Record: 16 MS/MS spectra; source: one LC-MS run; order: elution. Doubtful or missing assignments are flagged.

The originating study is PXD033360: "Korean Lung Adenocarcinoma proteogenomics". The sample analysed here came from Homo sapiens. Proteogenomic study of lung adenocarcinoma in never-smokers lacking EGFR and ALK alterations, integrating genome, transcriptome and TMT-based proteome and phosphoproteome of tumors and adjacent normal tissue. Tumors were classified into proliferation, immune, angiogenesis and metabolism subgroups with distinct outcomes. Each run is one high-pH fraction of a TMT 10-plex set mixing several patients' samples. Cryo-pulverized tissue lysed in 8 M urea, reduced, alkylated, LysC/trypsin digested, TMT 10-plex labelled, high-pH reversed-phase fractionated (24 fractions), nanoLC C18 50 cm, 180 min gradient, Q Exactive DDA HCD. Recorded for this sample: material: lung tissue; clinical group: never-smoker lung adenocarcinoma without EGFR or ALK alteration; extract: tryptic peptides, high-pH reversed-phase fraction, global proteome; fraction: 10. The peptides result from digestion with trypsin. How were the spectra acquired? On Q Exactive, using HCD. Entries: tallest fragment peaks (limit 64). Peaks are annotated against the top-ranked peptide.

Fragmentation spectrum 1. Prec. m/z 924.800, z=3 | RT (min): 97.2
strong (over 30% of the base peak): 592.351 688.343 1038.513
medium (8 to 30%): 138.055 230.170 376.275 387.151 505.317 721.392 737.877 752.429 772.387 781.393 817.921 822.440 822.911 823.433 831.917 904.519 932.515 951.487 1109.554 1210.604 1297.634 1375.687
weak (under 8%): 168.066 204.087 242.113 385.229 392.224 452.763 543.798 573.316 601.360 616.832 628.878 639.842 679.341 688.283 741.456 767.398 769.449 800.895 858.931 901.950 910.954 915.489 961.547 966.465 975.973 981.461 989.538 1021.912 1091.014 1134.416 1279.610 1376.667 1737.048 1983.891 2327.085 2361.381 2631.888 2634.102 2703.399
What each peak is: {"376.275": "y1 +K(+229.16)", "505.317": "y2 +E", "592.351": "y3 +S", "721.392": "y4 +E", "822.440": "y5 +T", "951.487": "y6 +E", "1038.513": "y7 +S", "1109.554": "y8 +A", "1210.604": "y9 +T", "1297.634": "y10 +S", "601.360": "b4", "769.449": "b6 +PA", "385.229": "b6++", "932.515": "b7 +Y", "989.538": "b8 +G", "543.798": "b9++ +P", "1375.687": "b12 +SSD", "688.343": "b12++", "737.877": "b13++ +V", "781.393": "b14++ +S", "831.917": "b15++ +T", "910.954": "b17++ +AS", "1279.610": "y10-H2O", "752.429": "b6-NH3", "915.489": "b7-NH3", "679.341": "b12-H2O++", "772.387": "b14-H2O++", "822.911": "b15-H2O++", "858.931": "b16-NH3++", "901.950": "b17-H2O++", "966.465": "b18-H2O++", "741.456": "a6", "904.519": "a7", "961.547": "a8", "242.113": "int(GPS)", "387.151": "int(PSSD)", "230.170": "intact tag"}
Possible identities:
1. (+229.16)-RTGGPAYGPSSDVSTASETESEK(+229.16) via the M+1 peak (99%)

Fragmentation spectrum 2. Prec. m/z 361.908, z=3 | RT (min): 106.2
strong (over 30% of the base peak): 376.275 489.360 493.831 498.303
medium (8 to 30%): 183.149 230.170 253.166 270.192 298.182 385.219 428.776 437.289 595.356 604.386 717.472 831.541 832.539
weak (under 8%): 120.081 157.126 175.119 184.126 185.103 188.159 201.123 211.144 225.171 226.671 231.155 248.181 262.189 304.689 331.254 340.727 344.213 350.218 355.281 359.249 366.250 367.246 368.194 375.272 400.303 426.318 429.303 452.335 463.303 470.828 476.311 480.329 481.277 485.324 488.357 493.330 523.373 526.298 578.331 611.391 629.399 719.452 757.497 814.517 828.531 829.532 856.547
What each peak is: {"376.275": "y1 +K(+229.16)", "489.360": "y2 +I", "604.386": "y3 +D", "717.472": "y4 +L", "437.289": "y5++ +R", "493.831": "y6++ +L", "211.144": "b2 +PL", "367.246": "b3 +R", "184.126": "b3++", "480.329": "b4 +L", "595.356": "b5 +D", "298.182": "b5++", "359.249": "y1-NH3", "856.547": "y5-NH3", "428.776": "y5-NH3++", "350.218": "b3-NH3", "175.119": "b3-H2O++", "463.303": "b4-NH3", "578.331": "b5-NH3", "183.149": "a2", "452.335": "a4", "270.192": "int(LR)", "385.219": "int(RLD)", "498.303": "int(LRLD)", "230.170": "intact tag"}
Possible identities:
1. PLRLDIK(+229.16) (99%)

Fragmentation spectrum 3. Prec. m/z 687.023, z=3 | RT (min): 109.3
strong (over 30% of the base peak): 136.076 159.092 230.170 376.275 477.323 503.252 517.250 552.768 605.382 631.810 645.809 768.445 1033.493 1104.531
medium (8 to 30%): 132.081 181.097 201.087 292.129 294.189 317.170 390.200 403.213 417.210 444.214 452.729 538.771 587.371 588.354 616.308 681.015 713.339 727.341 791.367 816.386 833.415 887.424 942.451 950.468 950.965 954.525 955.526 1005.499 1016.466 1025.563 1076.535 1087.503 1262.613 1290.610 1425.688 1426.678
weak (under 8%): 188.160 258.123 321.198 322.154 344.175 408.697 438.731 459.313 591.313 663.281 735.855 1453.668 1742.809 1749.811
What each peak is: {"376.275": "y1 +K(+229.16)", "477.323": "y2 +T", "605.382": "y3 +Q", "768.445": "y4 +Y", "954.525": "y5 +W", "1025.563": "y6 +A", "390.200": "b1 +(+229.16)-C(+57.02)", "317.170": "b3++ +SR", "833.415": "b5 +AE", "417.210": "b5++", "452.729": "b6++ +A", "1033.493": "b7 +E", "517.250": "b7++", "1104.531": "b8 +A", "552.768": "b8++", "1290.610": "b9 +W", "645.809": "b9++", "1453.668": "b10 +Y", "727.341": "b10++", "791.367": "b11++ +Q", "459.313": "y2-H2O", "587.371": "y3-H2O", "588.354": "y3-NH3", "294.189": "y3-H2O++", "616.308": "b3-NH3", "344.175": "b4-NH3++", "816.386": "b5-NH3", "408.697": "b5-NH3++", "887.424": "b6-NH3", "444.214": "b6-NH3++", "1016.466": "b7-NH3", "1087.503": "b8-NH3", "1005.499": "a7", "1076.535": "a8", "1262.613": "a9", "681.015": "prec-NH3+++", "201.087": "int(AE)", "258.123": "int(AW)", "292.129": "int(YQ)", "136.076": "immonium Y", "159.092": "immonium W", "230.170": "intact tag", "955.526": "y5 isotope"}
Possible identities:
1. (+229.16)-C(+57.02)SRAEAEAWYQTK(+229.16) via the M+1 peak (99%)

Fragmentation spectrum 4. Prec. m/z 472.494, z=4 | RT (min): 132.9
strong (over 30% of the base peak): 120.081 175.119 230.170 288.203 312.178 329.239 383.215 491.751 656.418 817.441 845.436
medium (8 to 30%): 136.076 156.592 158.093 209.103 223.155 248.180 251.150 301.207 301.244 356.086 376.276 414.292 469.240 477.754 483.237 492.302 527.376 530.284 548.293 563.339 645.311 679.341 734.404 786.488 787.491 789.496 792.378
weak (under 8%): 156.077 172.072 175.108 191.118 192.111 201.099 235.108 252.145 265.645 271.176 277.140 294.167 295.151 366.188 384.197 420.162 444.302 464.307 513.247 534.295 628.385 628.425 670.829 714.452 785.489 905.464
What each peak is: {"175.119": "y1 +R", "312.178": "y2 +H", "156.592": "y2++", "383.215": "y3 +A", "192.111": "y3++", "530.284": "y4 +F", "265.645": "y4++", "645.311": "y5 +D", "792.378": "y6 +F", "905.464": "y7 +L", "329.239": "b1 +(+229.16)-V", "492.302": "b2 +Y", "563.339": "b3 +A", "734.404": "b5 +NG", "845.436": "b6 +Q(-17.03)", "491.751": "b7++ +H", "548.293": "b8++ +L", "679.341": "b10++ +FD", "158.093": "y1-NH3", "294.167": "y2-H2O", "295.151": "y2-NH3", "366.188": "y3-NH3", "483.237": "b7-NH3++", "670.829": "b10-NH3++", "301.244": "a1", "464.307": "a2", "817.441": "a6", "172.072": "int(NG)", "209.103": "int(AH)", "223.155": "int(HL-CO)", "235.108": "int(YA)", "251.150": "int(HL)", "420.162": "int(NGQ(-17.03)H)", "513.247": "int(HLFD)", "120.081": "immonium F", "136.076": "immonium Y", "230.170": "intact tag"}
Possible identities:
1. (+229.16)-VYANGQ(-17.03)HLFDFAHR (70%)
2. (+229.16)-VYAN(-17.03)GQHLFDFAHR (5%)
The peaks do not settle the modification site.

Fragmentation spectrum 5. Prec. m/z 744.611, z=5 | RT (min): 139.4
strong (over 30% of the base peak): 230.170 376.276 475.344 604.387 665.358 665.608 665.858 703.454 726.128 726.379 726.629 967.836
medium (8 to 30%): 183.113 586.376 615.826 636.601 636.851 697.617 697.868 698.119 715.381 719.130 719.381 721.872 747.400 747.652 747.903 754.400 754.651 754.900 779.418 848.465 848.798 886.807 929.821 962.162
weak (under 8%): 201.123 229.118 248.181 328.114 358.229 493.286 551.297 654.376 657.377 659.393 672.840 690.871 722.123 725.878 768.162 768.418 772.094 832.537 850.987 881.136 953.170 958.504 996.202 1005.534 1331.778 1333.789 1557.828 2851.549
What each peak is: {"376.276": "y1 +K(+229.16)", "475.344": "y2 +V", "604.387": "y3 +E", "703.454": "y4 +V", "493.286": "b7++", "615.826": "b9++ +MN", "665.358": "b10++ +V", "1557.828": "b12 +ID", "779.418": "b12++", "848.465": "b18+++", "886.807": "b19+++ +D", "929.821": "b20+++ +E", "967.836": "b21+++ +N", "1005.534": "b22+++ +L", "586.376": "y3-H2O", "654.376": "b4-NH3", "183.113": "int(LS-H2O)", "201.123": "int(LS)", "229.118": "int(ID)", "328.114": "int(PDD)", "230.170": "intact tag", "665.858": "b10++ isotope", "848.798": "b18+++ isotope"}
Possible identities:
1. (+229.16)-DRVALSNMNVIDRK(+229.16)PYPDDENLVEVK(+229.16) via the M+2 peak (85%)

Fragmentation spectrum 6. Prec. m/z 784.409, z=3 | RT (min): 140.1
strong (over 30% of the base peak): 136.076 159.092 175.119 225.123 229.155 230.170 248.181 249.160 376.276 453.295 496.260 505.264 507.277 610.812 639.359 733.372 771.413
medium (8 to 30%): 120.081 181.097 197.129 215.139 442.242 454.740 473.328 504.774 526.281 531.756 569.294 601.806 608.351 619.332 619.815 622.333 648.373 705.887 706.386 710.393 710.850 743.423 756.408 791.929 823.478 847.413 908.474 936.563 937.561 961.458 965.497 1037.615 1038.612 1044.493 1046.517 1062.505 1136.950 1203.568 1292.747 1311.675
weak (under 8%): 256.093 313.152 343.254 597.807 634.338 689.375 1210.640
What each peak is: {"175.119": "y1 +R", "507.277": "b2 +(+229.16)-YN", "733.372": "b4 +PE", "847.413": "b5 +N", "961.458": "b6 +N", "1062.505": "b7 +T", "442.242": "y4-NH3", "639.359": "y6-CH4SO", "710.393": "y7-CH4SO", "823.478": "y8-CH4SO", "936.563": "y9-CH4SO", "1037.615": "y10-CH4SO", "1044.493": "b7-H2O", "136.076": "immonium Y", "159.092": "immonium W", "230.170": "intact tag", "937.561": "y9-CH4SO isotope", "1038.612": "y10-CH4SO isotope"}
Possible identities:
1. (+229.16)-YNPENNTWTLIAPM(+15.99)NVAR via the M+2 peak (50%)
2. (+229.16)-YNPENNTWTLIAP(+15.99)MNVAR via the M+2 peak (5%)
3. (+229.16)-YNPENNTW(+15.99)TLIAPMNVAR via the M+2 peak (5%)
The peaks do not settle the modification site.

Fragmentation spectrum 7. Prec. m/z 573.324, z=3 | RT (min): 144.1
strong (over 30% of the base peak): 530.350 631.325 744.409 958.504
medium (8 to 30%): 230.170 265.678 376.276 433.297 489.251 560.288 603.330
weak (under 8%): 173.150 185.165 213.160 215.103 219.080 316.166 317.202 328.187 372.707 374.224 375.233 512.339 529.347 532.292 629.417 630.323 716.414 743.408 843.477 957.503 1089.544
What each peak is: {"376.276": "y1 +K(+229.16)", "433.297": "y2 +G", "530.350": "y3 +P", "265.678": "y3++", "629.417": "y4 +V", "317.202": "b1 +(+229.16)-S", "374.224": "b2 +G", "489.251": "b3 +D", "560.288": "b4 +A", "631.325": "b5 +A", "744.409": "b6 +I", "843.477": "b7 +V", "958.504": "b8 +D", "1089.544": "b9 +M", "512.339": "y3-H2O", "532.292": "a4", "603.330": "a5", "716.414": "a6", "185.165": "int(IV-CO)", "213.160": "int(IV)", "215.103": "int(VD)", "328.187": "int(IVD)", "230.170": "intact tag"}
Possible identities:
1. (+229.16)-SGDAAIVDMVPGK(+229.16) (99%)

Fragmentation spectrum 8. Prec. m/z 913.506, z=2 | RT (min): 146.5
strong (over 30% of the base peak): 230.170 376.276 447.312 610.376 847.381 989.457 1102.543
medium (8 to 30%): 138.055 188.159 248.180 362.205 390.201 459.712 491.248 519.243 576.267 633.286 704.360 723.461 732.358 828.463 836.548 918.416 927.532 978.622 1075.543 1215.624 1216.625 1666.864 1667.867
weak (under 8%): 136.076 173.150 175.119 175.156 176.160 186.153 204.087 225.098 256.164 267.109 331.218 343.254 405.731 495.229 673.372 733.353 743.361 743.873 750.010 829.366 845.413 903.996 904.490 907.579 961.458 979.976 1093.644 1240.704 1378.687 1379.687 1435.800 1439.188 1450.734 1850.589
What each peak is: {"376.276": "y1 +K(+229.16)", "447.312": "y2 +A", "610.376": "y3 +Y", "723.461": "y4 +L", "836.548": "y5 +L", "907.579": "y6 +A", "978.622": "y7 +A", "1093.644": "y8 +D", "1435.800": "y12", "390.201": "b1 +(+229.16)-C(+57.02)", "519.243": "b2 +E", "576.267": "b3 +G", "633.286": "b4 +G", "732.358": "b5 +V", "847.381": "b6 +D", "918.416": "b7 +A", "989.457": "b8 +A", "1102.543": "b9 +L", "1215.624": "b10 +L", "1378.687": "b11 +Y", "829.366": "b6-H2O", "362.205": "a1", "491.248": "a2", "704.360": "a5", "961.458": "a8", "903.996": "prec-H2O++", "904.490": "prec-NH3++", "256.164": "int(AAL)", "136.076": "immonium Y", "230.170": "intact tag", "1216.625": "b10 isotope", "1379.687": "b11 isotope"}
Possible identities:
1. (+229.16)-C(+57.02)EGGVDAALLYAK(+229.16) via the M+1 peak (90%)

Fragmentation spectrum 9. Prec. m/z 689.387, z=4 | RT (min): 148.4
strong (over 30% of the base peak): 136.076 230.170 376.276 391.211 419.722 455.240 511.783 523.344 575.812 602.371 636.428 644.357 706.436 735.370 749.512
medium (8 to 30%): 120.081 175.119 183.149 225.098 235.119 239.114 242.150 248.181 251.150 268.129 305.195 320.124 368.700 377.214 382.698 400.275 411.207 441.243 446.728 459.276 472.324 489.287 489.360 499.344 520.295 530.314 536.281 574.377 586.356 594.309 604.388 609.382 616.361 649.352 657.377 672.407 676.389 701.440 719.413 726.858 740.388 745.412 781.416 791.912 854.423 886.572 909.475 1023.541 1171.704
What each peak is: {"376.276": "y1 +K(+229.16)", "523.344": "y2 +F", "636.428": "y3 +L", "749.512": "y4 +L", "886.572": "y5 +H", "1171.704": "y8 +PTS", "586.356": "y8++", "459.276": "b2 +(+229.16)-TQ", "530.314": "b3 +A", "644.357": "b4 +N", "781.416": "b5 +H", "391.211": "b5++", "419.722": "b6++ +G", "909.475": "b7 +A", "455.240": "b7++", "511.783": "b8++ +L", "575.812": "b9++ +Q", "649.352": "b10++ +F", "735.370": "b12++ +GD", "791.912": "b13++ +I", "382.698": "b5-NH3++", "411.207": "b6-NH3++", "446.728": "b7-NH3++", "726.858": "b12-NH3++", "616.361": "a4", "225.098": "int(SH)", "242.150": "int(LQ)", "251.150": "int(HL)", "320.124": "int(FGD)", "536.281": "int(PTSHL)", "120.081": "immonium F", "230.170": "intact tag"}
Possible identities:
1. (+229.16)-TQANHGALQFGDIPTSHLLFK(+229.16) via the M+1 peak (99%)

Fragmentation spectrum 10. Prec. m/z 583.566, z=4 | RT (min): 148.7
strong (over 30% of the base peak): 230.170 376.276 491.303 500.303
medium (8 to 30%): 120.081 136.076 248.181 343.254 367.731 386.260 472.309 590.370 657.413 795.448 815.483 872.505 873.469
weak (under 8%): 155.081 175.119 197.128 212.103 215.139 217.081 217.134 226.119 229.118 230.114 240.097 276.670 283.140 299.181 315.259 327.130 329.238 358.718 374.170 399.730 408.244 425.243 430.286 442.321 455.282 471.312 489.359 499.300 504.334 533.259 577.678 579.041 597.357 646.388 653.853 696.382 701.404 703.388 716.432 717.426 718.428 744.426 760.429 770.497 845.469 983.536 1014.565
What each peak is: {"376.276": "y1 +K(+229.16)", "491.303": "y2 +D", "590.370": "y3 +V", "718.428": "y4 +Q", "815.483": "y5 +P", "408.244": "y5++", "872.505": "y6 +G", "329.238": "b1 +(+229.16)-V", "386.260": "b2 +G", "500.303": "b3 +N", "597.357": "b4 +P", "744.426": "b5 +F", "873.469": "b6 +E", "701.404": "y4-NH3", "399.730": "y5-NH3++", "983.536": "y7-NH3", "472.309": "a3", "716.432": "a5", "845.469": "a6", "155.081": "int(GP)", "212.103": "int(NP)", "217.081": "int(DT)", "226.119": "int(PQ)", "229.118": "int(LD)", "230.114": "int(TQ)", "283.140": "int(QGP)", "374.170": "int(PFE)", "120.081": "immonium F", "230.170": "intact tag"}
Possible identities:
1. (+229.16)-VGNPFELDTQQGPQVDK(+229.16) via the M+1 peak (99%)

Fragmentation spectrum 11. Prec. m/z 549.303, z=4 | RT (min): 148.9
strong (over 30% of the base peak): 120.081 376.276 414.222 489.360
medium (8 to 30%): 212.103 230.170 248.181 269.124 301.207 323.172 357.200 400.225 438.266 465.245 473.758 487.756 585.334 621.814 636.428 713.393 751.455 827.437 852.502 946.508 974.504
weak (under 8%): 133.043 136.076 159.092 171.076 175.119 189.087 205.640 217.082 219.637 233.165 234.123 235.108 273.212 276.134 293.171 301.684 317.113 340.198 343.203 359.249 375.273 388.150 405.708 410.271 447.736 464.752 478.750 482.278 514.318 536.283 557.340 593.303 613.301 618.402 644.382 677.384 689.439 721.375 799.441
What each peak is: {"376.276": "y1 +K(+229.16)", "489.360": "y2 +I", "636.428": "y3 +F", "751.455": "y4 +D", "852.502": "y5 +T", "301.207": "b1 +(+229.16)-A", "438.266": "b2 +H", "219.637": "b2++", "585.334": "b3 +F", "293.171": "b3++", "713.393": "b4 +Q", "357.200": "b4++", "827.437": "b5 +N", "414.222": "b5++", "974.504": "b6 +F", "487.756": "b6++", "536.283": "b7++ +P", "593.303": "b8++ +N", "621.814": "b9++ +G", "359.249": "y1-NH3", "405.708": "b5-NH3++", "478.750": "b6-H2O++", "613.301": "b9-NH3++", "273.212": "a1", "410.271": "a2", "557.340": "a3", "799.441": "a5", "946.508": "a6", "189.087": "int(TD-CO)", "212.103": "int(PN)", "217.082": "int(TD)", "269.124": "int(PNG)", "276.134": "int(FQ)", "120.081": "immonium F", "230.170": "intact tag"}
Possible identities:
1. (+229.16)-AHFQNFPNGVTDFIK(+229.16) via the M+1 peak (99%)

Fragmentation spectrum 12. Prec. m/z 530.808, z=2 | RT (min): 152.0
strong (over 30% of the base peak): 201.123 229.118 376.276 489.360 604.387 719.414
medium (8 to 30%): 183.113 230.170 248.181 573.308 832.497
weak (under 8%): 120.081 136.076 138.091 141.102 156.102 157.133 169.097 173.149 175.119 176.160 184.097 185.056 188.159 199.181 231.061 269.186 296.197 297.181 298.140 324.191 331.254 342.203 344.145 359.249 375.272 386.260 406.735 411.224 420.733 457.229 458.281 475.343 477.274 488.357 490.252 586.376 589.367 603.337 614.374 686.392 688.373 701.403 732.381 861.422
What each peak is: {"376.276": "y1 +K(+229.16)", "489.360": "y2 +L", "604.387": "y3 +D", "719.414": "y4 +D", "832.497": "y5 +I", "229.118": "b2 +DL", "342.203": "b3 +I", "457.229": "b4 +D", "359.249": "y1-NH3", "586.376": "y3-H2O", "701.403": "y4-H2O", "324.191": "b3-H2O", "201.123": "a2", "231.061": "int(DD)", "344.145": "int(IDD)", "230.170": "intact tag"}
Possible identities:
1. DLIDDLK(+229.16) (50%)
2. DLLDDLK(+229.16) (50%)
The I/L forms fit the peaks equally well.

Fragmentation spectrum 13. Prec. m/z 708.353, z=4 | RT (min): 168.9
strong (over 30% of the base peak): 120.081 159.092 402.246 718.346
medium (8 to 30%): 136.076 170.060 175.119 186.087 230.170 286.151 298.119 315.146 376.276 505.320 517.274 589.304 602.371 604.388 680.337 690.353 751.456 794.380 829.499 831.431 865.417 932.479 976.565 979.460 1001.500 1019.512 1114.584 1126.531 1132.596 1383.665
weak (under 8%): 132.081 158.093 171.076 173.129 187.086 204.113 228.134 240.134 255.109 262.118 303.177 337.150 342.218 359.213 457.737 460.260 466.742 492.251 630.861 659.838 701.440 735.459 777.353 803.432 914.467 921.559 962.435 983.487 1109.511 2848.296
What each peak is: {"175.119": "y1 +R", "303.177": "y2 +Q", "402.246": "y3 +V", "517.274": "y4 +D", "680.337": "y5 +Y", "794.380": "y6 +N", "865.417": "y7 +A", "979.460": "y8 +N", "1126.531": "y9 +F", "1383.665": "y12 +GSL", "359.213": "b1 +(+229.16)-E", "460.260": "b2 +T", "589.304": "b3 +E", "718.346": "b4 +E", "831.431": "b5 +I", "932.479": "b6 +T", "1019.512": "b7 +S", "1132.596": "b8 +L", "158.093": "y1-NH3", "286.151": "y2-NH3", "777.353": "y6-NH3", "962.435": "y8-NH3", "1109.511": "y9-NH3", "914.467": "b6-H2O", "1001.500": "b7-H2O", "1114.584": "b8-H2O", "690.353": "a4", "803.432": "a5", "186.087": "int(QG)", "228.134": "int(VQ)", "262.118": "int(FN)", "315.146": "int(WQ)", "120.081": "immonium F", "136.076": "immonium Y", "159.092": "immonium W", "230.170": "intact tag"}
Possible identities:
1. (+229.16)-ETEEITSLWQGSLFNANYDVQR via the M+1 peak (98%)

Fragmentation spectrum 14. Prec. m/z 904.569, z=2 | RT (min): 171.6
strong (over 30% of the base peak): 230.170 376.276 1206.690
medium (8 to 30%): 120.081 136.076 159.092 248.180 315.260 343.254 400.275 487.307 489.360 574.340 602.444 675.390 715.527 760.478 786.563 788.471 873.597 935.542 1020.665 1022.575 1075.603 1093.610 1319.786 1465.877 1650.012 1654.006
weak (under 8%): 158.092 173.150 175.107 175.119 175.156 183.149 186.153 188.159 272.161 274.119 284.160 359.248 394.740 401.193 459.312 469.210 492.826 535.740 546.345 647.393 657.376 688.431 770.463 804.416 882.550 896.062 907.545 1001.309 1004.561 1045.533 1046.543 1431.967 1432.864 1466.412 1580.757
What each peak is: {"376.276": "y1 +K(+229.16)", "489.360": "y2 +I", "602.444": "y3 +L", "715.527": "y4 +L", "786.563": "y5 +A", "873.597": "y6 +S", "1020.665": "y7 +F", "1465.877": "y12", "343.254": "b1 +(+229.16)-I", "400.275": "b2 +G", "487.307": "b3 +S", "574.340": "b4 +S", "675.390": "b5 +T", "788.471": "b6 +L", "935.542": "b7 +F", "1022.575": "b8 +S", "1093.610": "b9 +A", "1206.690": "b10 +L", "1319.786": "b11 +L", "1432.864": "b12 +I", "359.248": "y1-NH3", "657.376": "b5-H2O", "770.463": "b6-H2O", "1004.561": "b8-H2O", "1075.603": "b9-H2O", "315.260": "a1", "459.312": "a3", "546.345": "a4", "647.393": "a5", "760.478": "a6", "907.545": "a7", "896.062": "prec-NH3++", "272.161": "int(SAL)", "120.081": "immonium F", "230.170": "intact tag"}
Possible identities:
1. (+229.16)-IGSSTLFSALLIK(+229.16) (99%)

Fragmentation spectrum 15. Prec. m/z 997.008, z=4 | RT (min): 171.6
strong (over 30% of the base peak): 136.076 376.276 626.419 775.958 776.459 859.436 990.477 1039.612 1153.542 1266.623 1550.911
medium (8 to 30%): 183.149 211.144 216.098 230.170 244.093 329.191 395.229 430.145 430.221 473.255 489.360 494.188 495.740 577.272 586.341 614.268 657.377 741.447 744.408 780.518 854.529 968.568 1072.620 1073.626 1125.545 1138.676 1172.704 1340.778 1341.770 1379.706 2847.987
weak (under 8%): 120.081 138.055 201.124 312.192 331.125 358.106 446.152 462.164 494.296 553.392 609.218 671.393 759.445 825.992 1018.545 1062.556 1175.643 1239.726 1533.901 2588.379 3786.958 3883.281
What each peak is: {"376.276": "y1 +K(+229.16)", "489.360": "y2 +I", "626.419": "y3 +H", "741.447": "y4 +D", "854.529": "y5 +L", "968.568": "y6 +N", "1039.612": "y7 +A", "1138.676": "y8 +V", "1239.726": "y9 +T", "1340.778": "y10 +T", "1550.911": "y12 +PI", "775.958": "y12++", "473.255": "b2 +(+229.16)-EN", "586.341": "b3 +L", "657.377": "b4 +A", "744.408": "b5 +S", "859.436": "b6 +D", "990.477": "b7 +M", "1153.542": "b8 +Y", "1266.623": "b9 +L", "1379.706": "b10 +I", "1125.545": "a8", "183.149": "int(PI-CO)", "201.124": "int(IS)", "211.144": "int(PI)", "216.098": "int(SQ)", "244.093": "int(DQ)", "312.192": "int(PIT)", "331.125": "int(SDQ)", "446.152": "int(DSDQ)", "462.164": "int(SQMD)", "494.188": "int(SDQY)", "136.076": "immonium Y", "230.170": "intact tag", "776.459": "y12++ isotope"}
Possible identities:
1. (+229.16)-ENLASDMYLISQMDSDQYVPITTVANLDHIK(+229.16) via the M+2 peak (70%)
2. (+229.16)-ENLASDMYLISQMDSDQ(+0.98)YVPITTVANLDHIK(+229.16) via the M+1 peak (15%)
3. (+229.16)-ENLASDMYLISQ(+0.98)MDSDQYVPITTVANLDHIK(+229.16) via the M+1 peak (15%)
Either deamidation, or the instrument picked a heavier isotope.

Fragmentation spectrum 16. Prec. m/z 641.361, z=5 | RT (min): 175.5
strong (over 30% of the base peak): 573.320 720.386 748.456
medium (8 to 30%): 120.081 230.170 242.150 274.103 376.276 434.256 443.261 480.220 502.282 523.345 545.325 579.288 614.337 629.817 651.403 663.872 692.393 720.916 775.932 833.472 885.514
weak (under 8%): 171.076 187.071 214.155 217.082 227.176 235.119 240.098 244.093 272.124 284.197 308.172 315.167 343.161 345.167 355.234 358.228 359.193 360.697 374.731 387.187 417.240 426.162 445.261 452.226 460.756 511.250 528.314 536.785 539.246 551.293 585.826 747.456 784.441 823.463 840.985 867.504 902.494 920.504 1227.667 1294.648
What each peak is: {"376.276": "y1 +K(+229.16)", "523.345": "y2 +F", "651.403": "y3 +Q", "748.456": "y4 +P", "374.731": "y4++", "885.514": "y5 +H", "443.261": "y5++", "528.314": "y7++ +AV", "585.826": "y8++ +D", "1227.667": "y9 +G", "614.337": "y9++", "663.872": "y10++ +V", "784.441": "y12++ +QL", "840.985": "y13++ +L", "358.228": "b1 +(+229.16)-Q", "445.261": "b2 +S", "502.282": "b3 +G", "573.320": "b4 +A", "720.386": "b5 +F", "833.472": "b6 +L", "920.504": "b7 +S", "1294.648": "b11", "775.932": "y12-NH3++", "902.494": "b7-H2O", "545.325": "a4", "692.393": "a5", "187.071": "int(EG)", "214.155": "int(LQ-CO)", "217.082": "int(SE)", "227.176": "int(LI)", "235.119": "int(HP)", "242.150": "int(LQ)", "244.093": "int(GDA)", "272.124": "int(VGD)", "274.103": "int(SEG)", "284.197": "int(GLI)", "308.172": "int(AVH)", "343.161": "int(VGDA)", "355.234": "int(ILQ)", "387.187": "int(SEGL)", "120.081": "immonium F", "230.170": "intact tag"}
Possible identities:
1. (+229.16)-QSGAFLSTSEGLILQLVGDAVHPQFK(+229.16) via the M+2 peak (99%)